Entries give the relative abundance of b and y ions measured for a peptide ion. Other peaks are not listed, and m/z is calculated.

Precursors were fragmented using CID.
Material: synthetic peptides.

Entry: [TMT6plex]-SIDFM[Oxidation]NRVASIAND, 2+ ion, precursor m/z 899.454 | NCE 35
545.313 , 100 (b3)
832.935 , 80 (b13++)
1253.594 , 50 (y11)
740.395 , 30 (b11++)
775.914 , 30 (b12++)
683.853 , 20 (b10++)
845.448 , 10 (y8)

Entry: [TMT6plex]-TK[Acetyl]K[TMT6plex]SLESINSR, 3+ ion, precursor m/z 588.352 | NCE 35
794.969 , 100 (b10++)
576.310 , 81 (y5)
751.453 , 72 (b9++)
594.374 , 71 (b6++)
637.890 , 70 (b7++)
473.310 , 59 (b4++)
716.920 , 59 (y10++)
694.432 , 55 (b8++)
529.852 , 48 (b5++)
429.794 , 44 (b3++)
705.353 , 31 (y6)
818.437 , 20 (y7)
631.867 , 19 (y9++)
905.469 , 19 (y8)
376.194 , 17 (y3)
331.218 , 11 (b1)
501.323 , 11 (b2)
489.278 , 8 (y4)
175.119 , 7 (y1)
245.143 , 5 (y4++)
262.151 , 5 (y2)
1187.740 , 3 (b6)
188.601 , 2 (y3++)
353.180 , 2 (y6++)
409.722 , 2 (y7++)
858.581 , 2 (b3)
1274.772 , 2 (b7)
453.238 , 1 (y8++)
1058.697 , 1 (b5)
1262.727 , 1 (y9)
1432.832 , 1 (y10)

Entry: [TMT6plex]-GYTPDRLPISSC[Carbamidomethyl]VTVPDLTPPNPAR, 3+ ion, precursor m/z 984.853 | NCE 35
1077.569 , 100 (y10)
938.495 , 84 (b15++)
888.961 , 65 (b14++)
1044.535 , 63 (b17++)
865.489 , 47 (y8)
1095.589 , 41 (y20++)
651.357 , 27 (y6)
838.437 , 24 (b13++)
763.382 , 20 (b5)
1151.601 , 20 (b19++)
1277.685 , 16 (y12)
788.903 , 12 (b12++)
1101.077 , 10 (b18++)
752.405 , 8 (y7)
919.484 , 8 (b6)
1176.637 , 8 (y11)
1201.628 , 8 (y22++)
1376.753 , 8 (y13)
1389.720 , 8 (b24++)
376.706 , 6 (y7++)
460.245 , 6 (b6++)
855.928 , 6 (y16++)
1129.620 , 6 (b8)
1305.675 , 6 (b22++)
1875.984 , 6 (b15)
326.182 , 4 (y6++)
343.209 , 4 (y3)
450.255 , 4 (b2)
539.288 , 4 (y10++)
551.303 , 4 (b3)
621.856 , 4 (b9++)
665.372 , 4 (b10++)
708.888 , 4 (b11++)
912.470 , 4 (y17++)
960.996 , 4 (y18++)
1153.102 , 4 (y21++)
1200.128 , 4 (b20++)
1242.704 , 4 (b9)
1329.736 , 4 (b10)
1333.684 , 4 (y24++)
1354.202 , 4 (b23++)
1017.538 , 2 (y19++)
1032.568 , 2 (b7)
1252.152 , 2 (y23++)
1675.868 , 2 (b13)
1776.915 , 2 (b14)

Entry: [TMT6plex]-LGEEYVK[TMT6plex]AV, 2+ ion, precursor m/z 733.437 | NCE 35
639.379 , 100 (b7++)
674.897 , 75 (b8++)
1123.620 , 50 (y8)
937.556 , 31 (y6)
529.318 , 25 (b3)
658.361 , 25 (b4)
808.513 , 24 (y5)
546.381 , 23 (y3)
821.424 , 22 (b5)
920.493 , 21 (b6)
645.450 , 14 (y4)
343.254 , 12 (b1)
1066.598 , 6 (y7)
400.276 , 5 (b2)

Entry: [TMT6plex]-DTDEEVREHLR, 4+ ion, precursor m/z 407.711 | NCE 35
534.283 , 100 (y8++)
469.762 , 80 (y7++)
561.272 , 76 (b3)
356.525 , 45 (y8+++)
446.245 , 38 (b2)
394.867 , 27 (y9+++)
270.496 , 24 (y6+++)
428.549 , 23 (y10+++)
345.197 , 22 (b1)
355.706 , 18 (y5++)
591.797 , 15 (y9++)
690.314 , 14 (b4)
447.548 , 12 (b9+++)
288.203 , 11 (y2)
313.510 , 11 (y7+++)
175.119 , 8 (y1)
425.262 , 5 (y3)
554.305 , 5 (y4)
213.135 , 4 (y3++)
602.288 , 4 (b8++)
405.241 , 3 (y6++)
485.242 , 3 (b10+++)
537.767 , 3 (b7++)
670.818 , 3 (b9++)
819.357 , 3 (b5)
277.656 , 1 (y4++)

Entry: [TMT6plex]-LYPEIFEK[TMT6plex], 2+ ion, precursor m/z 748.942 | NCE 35
991.566 , 100 (y6)
992.565 , 70 (b6)
506.318 , 60 (b2)
343.254 , 49 (b1)
1154.630 , 36 (y7)
652.387 , 23 (y3)
376.276 , 17 (y1)
765.471 , 15 (y4)
732.413 , 14 (b4)
505.318 , 10 (y2)
1121.608 , 10 (b7)
845.497 , 9 (b5)
577.818 , 6 (y7++)
894.513 , 5 (y5)
603.370 , 1 (b3)

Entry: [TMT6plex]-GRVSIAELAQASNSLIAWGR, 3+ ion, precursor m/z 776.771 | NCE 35
627.872 , 100 (b10++)
663.391 , 60 (b11++)
1003.532 , 43 (y9)
471.782 , 41 (b7++)
920.528 , 40 (b16++)
1074.569 , 32 (y10)
956.047 , 31 (b17++)
863.986 , 29 (b15++)
706.907 , 28 (b12++)
489.257 , 26 (y4)
563.843 , 26 (b9++)
807.444 , 24 (b14++)
528.324 , 22 (b8++)
602.341 , 19 (y5)
916.500 , 17 (y8)
1049.086 , 17 (b18++)
1126.678 , 15 (b9)
715.425 , 14 (y6)
629.393 , 13 (b4)
942.557 , 13 (b7)
1077.597 , 13 (b19++)
763.928 , 12 (b13++)
802.457 , 12 (y7)
1202.628 , 12 (y11)
418.220 , 10 (y3)
1055.641 , 10 (b8)
758.399 , 7 (y14++)
943.510 , 7 (y18++)
1273.665 , 7 (y12)
793.918 , 5 (y15++)
813.514 , 4 (b6)
850.460 , 4 (y16++)
232.140 , 3 (y2)
407.261 , 3 (b6++)
742.477 , 3 (b5)
1386.749 , 3 (y13)
358.216 , 2 (y6++)
401.732 , 2 (y7++)
458.754 , 2 (y8++)
1254.737 , 2 (b10)
315.200 , 1 (b4++)
443.293 , 1 (b2)
542.361 , 1 (b3)
637.336 , 1 (y12++)
893.976 , 1 (y17++)
1325.774 , 1 (b11)

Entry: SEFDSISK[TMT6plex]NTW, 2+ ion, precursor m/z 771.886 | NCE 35
669.841 , 100 (b10++)
864.478 , 55 (y5)
1123.583 , 36 (b8)
663.848 , 17 (y9++)
679.293 , 14 (b6)
1237.626 , 13 (b9)
619.317 , 9 (b9++)
420.188 , 8 (y3)
306.145 , 7 (y2)
977.562 , 7 (y6)
1064.594 , 7 (y7)
479.177 , 6 (b4)
777.446 , 6 (y4)
562.295 , 5 (b8++)
566.209 , 4 (b5)
728.370 , 4 (y10++)
364.150 , 3 (b3)
532.801 , 3 (y7++)
590.314 , 3 (y8++)
1179.621 , 3 (y8)
1338.674 , 3 (b10)
489.285 , 1 (y6++)

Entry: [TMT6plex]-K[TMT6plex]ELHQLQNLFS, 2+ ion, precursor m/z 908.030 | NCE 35
781.975 , 100 (b9++)
725.433 , 69 (b8++)
855.509 , 65 (b10++)
668.411 , 26 (b7++)
547.840 , 14 (b5++)
604.382 , 11 (b6++)
716.471 , 11 (b2)
966.614 , 11 (b4)
1094.672 , 9 (b5)
829.555 , 8 (b3)
1207.756 , 7 (b6)
587.428 , 4 (b1)
986.505 , 3 (y8)
1099.589 , 2 (y9)
1335.815 , 2 (b7)
849.446 , 1 (y7)

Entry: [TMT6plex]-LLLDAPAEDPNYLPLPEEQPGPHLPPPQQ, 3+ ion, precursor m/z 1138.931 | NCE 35
880.952 , 100 (y16++)
775.884 , 68 (y14++)
1654.889 , 37 (b13)
937.494 , 36 (y17++)
1067.563 , 30 (y10)
1167.646 , 28 (b9)
1550.760 , 24 (y14)
1760.897 , 22 (y16)
566.293 , 21 (y5)
1865.026 , 18 (b15)
1052.619 , 16 (b8)
1541.805 , 16 (b12)
755.486 , 15 (b5)
1425.250 , 13 (b24++)
1019.026 , 9 (y18++)
1124.573 , 9 (y20++)
684.449 , 8 (b4)
1195.622 , 8 (y11)
1076.047 , 7 (y19++)
1182.087 , 6 (y21++)
469.241 , 5 (y4)
923.576 , 5 (b7)
1378.742 , 5 (b11)
913.489 , 4 (y8)
1324.664 , 4 (y12)
456.338 , 3 (b2)
970.510 , 3 (y9)
1522.302 , 3 (b26++)
1634.858 , 3 (b28++)
372.188 , 2 (y3)
534.285 , 2 (y10++)
1246.608 , 2 (y22++)
1330.653 , 2 (y24++)
1473.776 , 2 (b25++)
679.377 , 1 (y6)
1282.127 , 1 (y23++)
1453.707 , 1 (y13)